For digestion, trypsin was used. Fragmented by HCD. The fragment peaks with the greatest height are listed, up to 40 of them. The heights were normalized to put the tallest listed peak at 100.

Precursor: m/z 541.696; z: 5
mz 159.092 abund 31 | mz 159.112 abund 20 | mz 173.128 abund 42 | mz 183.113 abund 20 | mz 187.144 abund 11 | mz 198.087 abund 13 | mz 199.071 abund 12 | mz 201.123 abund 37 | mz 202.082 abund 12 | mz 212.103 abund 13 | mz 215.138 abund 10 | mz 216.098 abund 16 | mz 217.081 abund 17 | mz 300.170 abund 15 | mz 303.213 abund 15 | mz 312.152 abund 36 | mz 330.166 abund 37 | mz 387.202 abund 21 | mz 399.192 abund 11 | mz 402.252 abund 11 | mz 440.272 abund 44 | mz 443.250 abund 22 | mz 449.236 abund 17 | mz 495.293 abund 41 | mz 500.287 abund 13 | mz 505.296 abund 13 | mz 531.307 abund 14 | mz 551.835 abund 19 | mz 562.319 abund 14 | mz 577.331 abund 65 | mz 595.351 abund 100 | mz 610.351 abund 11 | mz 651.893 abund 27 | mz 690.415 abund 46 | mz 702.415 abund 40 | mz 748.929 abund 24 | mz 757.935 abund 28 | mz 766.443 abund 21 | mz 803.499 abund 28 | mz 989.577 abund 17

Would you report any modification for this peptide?
The answer is no.

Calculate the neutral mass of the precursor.
2703.444 Da, from (m/z − 1.00728) × 5.

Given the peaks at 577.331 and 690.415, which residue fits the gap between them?
That is a gap of 113.084, so it matches leucine or isoleucine (L/I) (residue mass 113.084).

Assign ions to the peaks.
y2 +RK 303.213 | y3 +H 440.272 | y4 +H 577.331 | y5 +I 690.415 | y6 +L 803.499 | y6 2+ 402.252 | y7 +W 989.577 | y7 2+ 495.293 | y8 2+ +L 551.835 | y9 2+ +S 595.351 | y10 2+ +L 651.893 | y11 2+ +T 702.415 | y12 2+ +Q 766.443 | b2 +LS 201.123 | b3 +E 330.166 | b4 +L 443.250 | y12-NH3 2+ 757.935 | b2-H2O 183.113 | b3-H2O 312.152 | a2 173.128 | internal TL-CO 187.144 | internal SQ-H2O 198.087 | internal SE-H2O 199.071 | internal SN 202.082 | internal TL 215.138 | internal SQ 216.098 | internal SE 217.081 | internal LW 300.170 | internal SLW 387.202 | internal LSLW 500.287 | imm(W) 159.092

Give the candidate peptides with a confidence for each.
#1 LSELSNSQQSVQTLSLWLIHHRK (confident)

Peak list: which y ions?
y2, y3, y4, y5, y6, y7, y8, y9, y10, y11 and y12.

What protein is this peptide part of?
Regulation of nuclear pre-mRNA domain-containing protein 1B (RPRD1B, Q9NQG5), residues 13 to 35 (other genes whose proteins hold it: 1).